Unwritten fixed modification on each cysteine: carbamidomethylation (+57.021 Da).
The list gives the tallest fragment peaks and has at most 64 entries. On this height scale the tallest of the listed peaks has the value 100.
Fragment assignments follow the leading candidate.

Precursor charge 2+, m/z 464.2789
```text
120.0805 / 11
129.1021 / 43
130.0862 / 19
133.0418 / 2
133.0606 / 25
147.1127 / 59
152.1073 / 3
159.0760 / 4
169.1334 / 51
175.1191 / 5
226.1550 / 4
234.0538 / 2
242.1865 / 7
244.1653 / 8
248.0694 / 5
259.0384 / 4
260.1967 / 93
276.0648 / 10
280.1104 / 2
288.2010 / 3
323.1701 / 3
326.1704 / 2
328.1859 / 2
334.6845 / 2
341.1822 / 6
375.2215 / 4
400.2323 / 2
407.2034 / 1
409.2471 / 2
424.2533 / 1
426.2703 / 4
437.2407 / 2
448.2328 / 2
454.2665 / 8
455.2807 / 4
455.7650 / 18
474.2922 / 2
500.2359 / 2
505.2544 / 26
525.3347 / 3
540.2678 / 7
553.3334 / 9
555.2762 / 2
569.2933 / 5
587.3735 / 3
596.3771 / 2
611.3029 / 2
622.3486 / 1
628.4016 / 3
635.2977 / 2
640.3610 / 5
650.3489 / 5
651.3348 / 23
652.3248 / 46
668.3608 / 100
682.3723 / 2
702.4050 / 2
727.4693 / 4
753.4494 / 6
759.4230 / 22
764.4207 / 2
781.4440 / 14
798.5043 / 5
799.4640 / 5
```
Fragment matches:
y_1: 147.1127
y_2: 260.1967
y_3: 375.2215
y_4: 474.2922
y_7 2+: 400.2323
b_4: 454.2665
b_5: 553.3334
b_6: 668.3608
b_6 2+: 334.6845
b_7: 781.4440
y_1-H2O: 129.1021
y_1-NH3: 130.0862
y_2-H2O: 242.1865
y_6-H2O: 682.3723
b_4-NH3: 437.2407
b_6-H2O: 650.3489
b_6-NH3: 651.3348
b_6-NH3 2+: 326.1704
b_7-NH3: 764.4207
a_4: 426.2703
a_7: 753.4494
precursor-NH3 2+: 455.7650
internal-VDI: 328.1859
Suggested sequence: KVPEVDIK
Est. probability: 98%
Mods: none
Chemical formula: C42H74N10O13
Mass error: -0.5 ppm
Cleavages seen: 5 of 7

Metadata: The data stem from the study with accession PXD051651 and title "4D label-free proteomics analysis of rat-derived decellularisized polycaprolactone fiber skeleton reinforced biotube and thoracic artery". Taxonomy: Rattus norvegicus. Recorded for this sample: material: decellularized polycaprolactone fiber reinforced biotube. The proteins had been digested by trypsin. MS2 spectra: HCD, acquired on Orbitrap Fusion.